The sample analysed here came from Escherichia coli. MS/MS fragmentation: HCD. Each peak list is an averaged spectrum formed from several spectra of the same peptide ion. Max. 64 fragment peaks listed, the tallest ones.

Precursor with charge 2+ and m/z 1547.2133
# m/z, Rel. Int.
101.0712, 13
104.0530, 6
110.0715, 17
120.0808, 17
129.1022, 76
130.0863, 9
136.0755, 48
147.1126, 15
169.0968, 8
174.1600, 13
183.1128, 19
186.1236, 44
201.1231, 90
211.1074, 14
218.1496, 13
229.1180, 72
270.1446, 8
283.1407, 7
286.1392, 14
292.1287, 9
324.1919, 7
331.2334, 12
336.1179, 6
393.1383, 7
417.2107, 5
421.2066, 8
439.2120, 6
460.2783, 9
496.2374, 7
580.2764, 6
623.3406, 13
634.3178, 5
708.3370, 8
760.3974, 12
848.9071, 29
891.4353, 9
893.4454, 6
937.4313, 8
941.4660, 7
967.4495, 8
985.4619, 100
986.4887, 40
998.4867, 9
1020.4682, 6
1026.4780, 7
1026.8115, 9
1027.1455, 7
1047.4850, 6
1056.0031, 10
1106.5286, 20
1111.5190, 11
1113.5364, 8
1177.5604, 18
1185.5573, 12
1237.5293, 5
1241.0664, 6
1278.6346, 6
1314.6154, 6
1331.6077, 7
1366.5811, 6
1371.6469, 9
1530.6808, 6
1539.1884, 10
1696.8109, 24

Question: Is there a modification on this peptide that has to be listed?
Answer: Yes, modified as follows: oxidation on M7.

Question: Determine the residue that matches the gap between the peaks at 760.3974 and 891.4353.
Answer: The gap comes to 131.0379. The residue that fits is methionine (M), residue mass 131.0405.

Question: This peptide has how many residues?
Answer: It contains 27 residues.

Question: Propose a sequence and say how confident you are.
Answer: PATFYQM[Oxidation]QDNGKPVEGHASQMHYELAK
Confidence: very high, 99%

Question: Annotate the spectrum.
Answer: 201.1231 [y2-NH3] | 129.1022 [y1-H2O] | 229.1180 [internal VE] | 136.0755 [immonium Y] | 186.1236 [internal GK] | 848.9071 [y15++] | 1696.8109 [y15] | 1106.5286 [y9] | 1177.5604 [y10] | 110.0715 [immonium H] | 120.0808 [immonium F] | 147.1126 [y1] | 286.1392 [internal VEG] | 211.1074 [internal VE-H2O] | 623.3406 [y5] | 218.1496 [y2] | 101.0712 [immonium Q] | 760.3974 [y6] | 331.2334 [y3] | 1111.5190 [y20-NH3++] | 1056.0031 [y19++] | 891.4353 [y7] | 1371.6469 [y12] | 292.1287 [internal YQ] | 998.4867 [y18++] | 460.2783 [y4] | 130.0863 [y1-NH3] | 270.1446 [b3] | 708.3370 [b6] | 169.0968 [b2] | 941.4660 [y17++] | 580.2764 [b5] | 104.0530 [immonium M] | 1047.4850 [y19-NH3++] | 1314.6154 [y11] | 417.2107 [b4]

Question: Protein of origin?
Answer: Lipopolysaccharide export system protein LptA (lptA, P0ADV1), residues 92 to 118.